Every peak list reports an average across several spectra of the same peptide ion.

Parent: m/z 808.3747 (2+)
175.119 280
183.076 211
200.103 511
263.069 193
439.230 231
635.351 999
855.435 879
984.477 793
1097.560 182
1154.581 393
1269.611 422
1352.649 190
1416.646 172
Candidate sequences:
1. AQM[Oxidation]DGLEGYPVYTR: 99%
Modified residues: oxidation on M3; Molecular formula: C70H106N18O24S; Theoretical neutral mass: 1614.7348 Da; Protein: Bifunctional protein PutA (putA, P09546); Protein positions: 445-458; Protein's organism: Escherichia coli; Order not fixed by the main ion series: A1-Q2, G8-Y9, P10-V11, Y12-T13
Assigned peaks:
y5 635.351
y7 855.435
y8 984.477
b2 200.103
y11 1269.611
y10 1154.581
y1 175.119
y3 439.230
b2-17 183.076
internal M[Oxidation]D 263.069
y12-64 1352.649
y9 1097.560
y12 1416.646

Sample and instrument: In terms of species, the sample is from Escherichia coli. Dissociation method: HCD.